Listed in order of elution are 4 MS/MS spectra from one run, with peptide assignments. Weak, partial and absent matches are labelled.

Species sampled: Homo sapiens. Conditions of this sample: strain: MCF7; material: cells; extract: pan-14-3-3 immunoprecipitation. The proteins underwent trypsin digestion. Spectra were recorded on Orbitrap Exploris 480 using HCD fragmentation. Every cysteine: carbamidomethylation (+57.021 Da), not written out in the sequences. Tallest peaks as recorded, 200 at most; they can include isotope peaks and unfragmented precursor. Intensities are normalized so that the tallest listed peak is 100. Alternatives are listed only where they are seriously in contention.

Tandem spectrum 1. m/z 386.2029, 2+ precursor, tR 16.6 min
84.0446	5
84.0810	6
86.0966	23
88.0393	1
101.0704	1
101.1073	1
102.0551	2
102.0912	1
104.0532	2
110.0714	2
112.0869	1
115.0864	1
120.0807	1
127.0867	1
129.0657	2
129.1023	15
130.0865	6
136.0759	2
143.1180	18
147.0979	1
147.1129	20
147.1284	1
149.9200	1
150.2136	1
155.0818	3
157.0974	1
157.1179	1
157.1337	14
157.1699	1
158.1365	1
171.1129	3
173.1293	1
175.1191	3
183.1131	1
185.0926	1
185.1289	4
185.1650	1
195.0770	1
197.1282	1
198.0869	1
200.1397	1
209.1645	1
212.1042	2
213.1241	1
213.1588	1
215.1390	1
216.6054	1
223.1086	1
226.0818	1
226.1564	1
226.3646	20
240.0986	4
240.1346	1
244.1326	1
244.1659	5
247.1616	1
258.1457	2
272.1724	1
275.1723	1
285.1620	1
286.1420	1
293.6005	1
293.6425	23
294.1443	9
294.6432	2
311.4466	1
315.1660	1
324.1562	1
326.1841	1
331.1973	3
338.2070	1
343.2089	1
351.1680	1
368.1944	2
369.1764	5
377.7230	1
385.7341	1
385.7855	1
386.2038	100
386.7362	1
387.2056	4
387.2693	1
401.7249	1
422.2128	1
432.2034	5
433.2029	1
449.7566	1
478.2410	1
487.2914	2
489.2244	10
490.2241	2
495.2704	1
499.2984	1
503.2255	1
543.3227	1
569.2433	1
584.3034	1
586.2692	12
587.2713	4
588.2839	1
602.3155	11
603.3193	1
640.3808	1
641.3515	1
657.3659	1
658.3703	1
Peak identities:
* 175.12 = y1+ +R
* 432.20 = y3+ +PC
* 489.22 = y4+ +G
* 293.64 = y5++ +P
* 185.13 = b2+ +AL
* 157.13 = a2+
* 86.10 = immonium L/I
* 112.09 = immonium R-NH3
* 158.14 = a2+ isotope
* 294.14 = y5++ isotope
* 294.64 = y5++ 2nd isotope
* 433.20 = y3+ isotope
* 490.22 = y4+ isotope
Candidates:
1) ALPGPCR picked at isotope +1, probability 95%
Chemical formula: C32H55N11O9S; Bonds covered: 4 of 6; Measured neutral mass: 770.391 Da (M+1 peak)

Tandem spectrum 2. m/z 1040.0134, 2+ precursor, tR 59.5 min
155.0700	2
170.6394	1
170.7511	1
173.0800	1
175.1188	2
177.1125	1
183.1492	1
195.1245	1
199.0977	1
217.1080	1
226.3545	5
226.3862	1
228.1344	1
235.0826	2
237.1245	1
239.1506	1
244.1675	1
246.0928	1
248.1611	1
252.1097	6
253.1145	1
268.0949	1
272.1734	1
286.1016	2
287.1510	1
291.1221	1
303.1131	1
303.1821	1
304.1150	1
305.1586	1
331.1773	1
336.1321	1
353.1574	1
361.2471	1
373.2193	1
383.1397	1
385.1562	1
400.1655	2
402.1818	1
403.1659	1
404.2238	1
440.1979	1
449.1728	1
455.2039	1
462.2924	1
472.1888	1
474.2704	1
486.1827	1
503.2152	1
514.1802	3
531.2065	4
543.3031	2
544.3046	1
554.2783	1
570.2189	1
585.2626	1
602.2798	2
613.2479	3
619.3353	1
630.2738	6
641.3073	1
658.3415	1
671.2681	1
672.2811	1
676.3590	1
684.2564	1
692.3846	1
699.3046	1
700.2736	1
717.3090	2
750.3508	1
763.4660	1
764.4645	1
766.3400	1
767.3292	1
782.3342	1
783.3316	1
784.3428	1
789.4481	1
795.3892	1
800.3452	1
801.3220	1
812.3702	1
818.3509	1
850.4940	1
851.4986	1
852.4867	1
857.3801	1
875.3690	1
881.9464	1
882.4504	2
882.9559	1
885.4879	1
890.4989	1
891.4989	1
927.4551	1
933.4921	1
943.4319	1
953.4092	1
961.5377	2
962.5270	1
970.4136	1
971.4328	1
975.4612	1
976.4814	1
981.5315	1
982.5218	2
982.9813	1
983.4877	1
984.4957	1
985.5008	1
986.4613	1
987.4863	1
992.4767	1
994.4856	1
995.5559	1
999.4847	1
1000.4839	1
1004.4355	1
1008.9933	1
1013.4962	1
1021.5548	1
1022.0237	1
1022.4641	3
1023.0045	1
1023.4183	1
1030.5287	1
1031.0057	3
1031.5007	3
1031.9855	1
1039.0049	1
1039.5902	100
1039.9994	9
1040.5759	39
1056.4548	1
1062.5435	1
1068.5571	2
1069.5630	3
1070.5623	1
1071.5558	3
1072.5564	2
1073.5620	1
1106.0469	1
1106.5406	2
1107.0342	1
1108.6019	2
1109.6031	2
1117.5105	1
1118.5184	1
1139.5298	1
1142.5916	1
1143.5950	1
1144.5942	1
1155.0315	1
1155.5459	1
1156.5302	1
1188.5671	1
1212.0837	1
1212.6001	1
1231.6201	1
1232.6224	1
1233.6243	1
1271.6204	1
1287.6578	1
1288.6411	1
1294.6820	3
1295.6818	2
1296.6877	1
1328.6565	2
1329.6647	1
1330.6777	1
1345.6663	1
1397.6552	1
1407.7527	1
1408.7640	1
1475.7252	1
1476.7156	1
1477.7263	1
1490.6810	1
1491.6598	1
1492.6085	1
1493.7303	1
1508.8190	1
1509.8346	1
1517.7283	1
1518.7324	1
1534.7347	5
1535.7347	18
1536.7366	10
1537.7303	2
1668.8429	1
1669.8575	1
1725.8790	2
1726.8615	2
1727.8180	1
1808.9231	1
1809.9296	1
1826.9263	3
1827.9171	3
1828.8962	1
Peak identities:
* 175.12 = y1+ +R
* 373.22 = y3+ +PT
* 474.27 = y4+ +T
* 676.36 = y6+ +TT
* 789.45 = y7+ +L
* 890.50 = y8+ +T
* 961.54 = y9+ +A
* 1108.60 = y10+ +F
* 1294.68 = y11+ +W
* 1407.75 = y12+ +L
* 1508.82 = y13+ +T
* 1668.84 = y14+ +C
* 1725.88 = y15+ +G
* 1826.93 = y16+ +T
* 252.11 = b2+ +NH
* 353.16 = b3+ +T
* 570.22 = b5+ +GC
* 671.27 = b6+ +T
* 784.34 = b7+ +L
* 970.41 = b8+ +W
* 1117.51 = b9+ +F
* 658.34 = y6-H2O+
* 1808.92 = y16-H2O+
* 235.08 = b2-NH3+
* 336.13 = b3-NH3+
* 766.34 = b7-H2O+
* 767.33 = b7-NH3+
* 953.41 = b8-NH3+
* 1031.01 = precursor-NH3++
* 253.11 = b2+ isotope
* 891.50 = y8+ isotope
* 1031.50 = precursor-NH3++ isotope
* 1109.60 = y10+ isotope
* 1118.52 = b9+ isotope
* 1295.68 = y11+ isotope
* 1296.69 = y11+ 2nd isotope
* 1408.76 = y12+ isotope
* 1509.83 = y13+ isotope
* 1669.86 = y14+ isotope
* 1809.93 = y16-H2O+ isotope
* 1827.92 = y16+ isotope
Candidates:
1) NHTGCTLWFATLTTTPTR picked at isotope +1, probability 99%
Chemical formula: C91H140N26O28S; Bonds covered: 14 of 17; Measured neutral mass: 2078.012 Da (M+1 peak)

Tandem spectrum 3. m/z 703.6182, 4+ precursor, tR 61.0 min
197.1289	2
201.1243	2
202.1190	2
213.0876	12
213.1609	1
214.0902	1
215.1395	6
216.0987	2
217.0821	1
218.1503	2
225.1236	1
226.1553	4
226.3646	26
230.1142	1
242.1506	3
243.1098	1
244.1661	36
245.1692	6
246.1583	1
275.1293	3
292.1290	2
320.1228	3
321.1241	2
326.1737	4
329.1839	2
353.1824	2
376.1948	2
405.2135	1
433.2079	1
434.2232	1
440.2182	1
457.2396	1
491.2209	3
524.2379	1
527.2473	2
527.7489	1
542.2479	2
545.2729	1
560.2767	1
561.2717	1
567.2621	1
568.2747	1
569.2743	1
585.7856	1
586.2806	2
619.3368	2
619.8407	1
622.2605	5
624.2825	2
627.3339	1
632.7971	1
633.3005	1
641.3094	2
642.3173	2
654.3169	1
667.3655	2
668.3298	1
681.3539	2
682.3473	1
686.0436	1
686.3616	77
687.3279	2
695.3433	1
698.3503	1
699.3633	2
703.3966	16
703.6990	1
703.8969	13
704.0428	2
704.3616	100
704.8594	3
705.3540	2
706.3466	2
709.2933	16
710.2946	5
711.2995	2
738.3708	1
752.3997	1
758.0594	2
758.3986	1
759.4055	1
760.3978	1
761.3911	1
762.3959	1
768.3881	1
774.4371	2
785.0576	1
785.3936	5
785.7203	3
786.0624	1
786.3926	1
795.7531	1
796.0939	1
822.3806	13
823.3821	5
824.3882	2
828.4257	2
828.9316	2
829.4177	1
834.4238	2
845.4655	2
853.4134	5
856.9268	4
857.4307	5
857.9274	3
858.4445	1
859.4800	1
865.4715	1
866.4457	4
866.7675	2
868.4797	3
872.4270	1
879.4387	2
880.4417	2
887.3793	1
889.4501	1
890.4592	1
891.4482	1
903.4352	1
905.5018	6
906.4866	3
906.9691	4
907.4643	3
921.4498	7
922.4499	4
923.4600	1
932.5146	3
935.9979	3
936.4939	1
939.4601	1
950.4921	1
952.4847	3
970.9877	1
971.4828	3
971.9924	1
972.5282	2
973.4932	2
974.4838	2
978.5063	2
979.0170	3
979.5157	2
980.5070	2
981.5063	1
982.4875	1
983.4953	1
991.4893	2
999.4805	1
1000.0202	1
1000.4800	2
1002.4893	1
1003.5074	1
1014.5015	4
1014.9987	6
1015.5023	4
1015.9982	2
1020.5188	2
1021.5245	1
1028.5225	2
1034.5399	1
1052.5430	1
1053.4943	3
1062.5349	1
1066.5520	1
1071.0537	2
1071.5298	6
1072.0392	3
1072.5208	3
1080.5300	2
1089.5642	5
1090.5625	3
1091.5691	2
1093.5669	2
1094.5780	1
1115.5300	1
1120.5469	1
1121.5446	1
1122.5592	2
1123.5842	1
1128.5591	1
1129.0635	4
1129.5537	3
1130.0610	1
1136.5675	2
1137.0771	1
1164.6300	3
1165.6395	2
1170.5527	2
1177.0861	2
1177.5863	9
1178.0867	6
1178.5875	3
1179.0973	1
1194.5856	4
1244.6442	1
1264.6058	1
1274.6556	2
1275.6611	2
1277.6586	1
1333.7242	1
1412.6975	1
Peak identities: no ion series assigned
Candidates: no confident match
Measured neutral mass: 2810.444 Da

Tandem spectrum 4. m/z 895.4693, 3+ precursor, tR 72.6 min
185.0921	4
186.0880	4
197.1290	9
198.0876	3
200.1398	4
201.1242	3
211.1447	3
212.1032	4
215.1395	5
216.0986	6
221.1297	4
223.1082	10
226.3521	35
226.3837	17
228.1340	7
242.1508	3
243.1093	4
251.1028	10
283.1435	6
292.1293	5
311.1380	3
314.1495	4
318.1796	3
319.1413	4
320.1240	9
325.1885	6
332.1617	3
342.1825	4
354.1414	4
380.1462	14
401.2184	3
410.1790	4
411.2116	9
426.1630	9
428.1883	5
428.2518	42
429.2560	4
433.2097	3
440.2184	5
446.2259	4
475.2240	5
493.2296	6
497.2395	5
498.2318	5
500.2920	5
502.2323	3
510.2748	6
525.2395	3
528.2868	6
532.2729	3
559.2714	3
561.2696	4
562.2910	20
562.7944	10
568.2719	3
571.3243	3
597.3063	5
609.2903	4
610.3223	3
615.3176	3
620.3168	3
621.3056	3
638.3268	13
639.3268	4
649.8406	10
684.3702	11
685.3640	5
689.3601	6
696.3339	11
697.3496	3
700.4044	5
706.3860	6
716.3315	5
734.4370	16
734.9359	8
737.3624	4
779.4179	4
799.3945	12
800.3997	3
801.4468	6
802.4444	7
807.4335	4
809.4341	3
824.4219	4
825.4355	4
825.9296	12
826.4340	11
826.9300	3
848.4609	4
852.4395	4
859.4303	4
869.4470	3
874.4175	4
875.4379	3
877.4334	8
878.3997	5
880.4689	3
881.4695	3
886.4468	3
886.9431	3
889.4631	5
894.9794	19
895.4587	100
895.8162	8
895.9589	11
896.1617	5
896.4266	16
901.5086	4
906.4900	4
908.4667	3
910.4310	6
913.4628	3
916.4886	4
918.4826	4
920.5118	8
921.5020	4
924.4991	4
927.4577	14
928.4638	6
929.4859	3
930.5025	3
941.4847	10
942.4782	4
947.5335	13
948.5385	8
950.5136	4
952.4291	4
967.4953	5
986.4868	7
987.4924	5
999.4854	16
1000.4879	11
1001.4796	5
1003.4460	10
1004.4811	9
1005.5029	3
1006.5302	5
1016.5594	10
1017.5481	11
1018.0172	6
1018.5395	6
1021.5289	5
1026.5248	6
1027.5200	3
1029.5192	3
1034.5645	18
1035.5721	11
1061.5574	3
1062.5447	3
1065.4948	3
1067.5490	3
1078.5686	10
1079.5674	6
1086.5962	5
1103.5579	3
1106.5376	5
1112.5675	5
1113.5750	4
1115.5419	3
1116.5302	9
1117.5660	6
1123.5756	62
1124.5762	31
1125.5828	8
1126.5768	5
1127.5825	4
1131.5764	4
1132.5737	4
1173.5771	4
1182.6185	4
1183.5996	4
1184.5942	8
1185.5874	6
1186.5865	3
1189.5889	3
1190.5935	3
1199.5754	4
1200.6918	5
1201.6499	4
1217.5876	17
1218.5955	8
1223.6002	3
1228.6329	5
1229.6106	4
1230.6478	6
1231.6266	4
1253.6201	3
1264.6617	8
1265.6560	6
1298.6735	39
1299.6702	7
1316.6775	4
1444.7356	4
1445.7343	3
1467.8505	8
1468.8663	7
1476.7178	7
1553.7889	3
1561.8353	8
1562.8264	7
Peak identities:
* 428.25 = y4+
* 684.37 = y7+ +GAQ
* 799.39 = y8+ +N[Deamidated]
* 927.46 = y9+ +Q
* 1026.52 = y10+ +V
* 1123.58 = y11+ +P
* 562.29 = y11++
* 1553.79 = y15+
* 825.93 = y16++ +P
* 869.45 = y17++ +S
* 243.11 = b4+
* 428.19 = b6+ +GQ
* 525.24 = b7+ +P
* 638.33 = b8+ +L
* 848.46 = b10+ +PL
* 947.53 = b11+ +V
* 1034.56 = b12+ +S
* 1561.84 = b17+
* 610.32 = y6-NH3+
* 910.43 = y9-NH3+
* 410.18 = b6-H2O+
* 620.32 = b8-H2O+
* 621.31 = b8-NH3+
* 930.50 = b11-NH3+
* 1016.56 = b12-H2O+
* 1017.55 = b12-NH3+
* 889.46 = precursor-H2O+++
* 186.09 = internal GGA
* 314.15 = internal PFS-H2O
* 325.19 = internal PVQ
* 332.16 = internal PFS
* 342.18 = internal PPF
* 440.22 = internal PVQN[Deamidated]
* 497.24 = internal PVQN[Deamidated]G
* 568.27 = internal PVQN[Deamidated]GA
* 429.26 = y4+ isotope
* 562.79 = y11++ isotope
* 639.33 = b8+ isotope
* 800.40 = y8+ isotope
* 826.43 = y16++ isotope
* 826.93 = y16++ 2nd isotope
* 928.46 = y9+ isotope
* 948.54 = b11+ isotope
* 1027.52 = y10+ isotope
* 1035.57 = b12+ isotope
* 1124.58 = y11+ isotope
* 1125.58 = y11+ 2nd isotope
* 1126.58 = y11+ 3rd isotope
* 1562.83 = b17+ isotope
Candidates:
1) GGGAGQPLPLVSPPFSVPVQN[Deamidated]GAQPPSK, probability 90%
Chemical formula: C121H190N32O37; Error: -4.1 ppm; Bonds covered: 14 of 27; Measured neutral mass: 2683.386 Da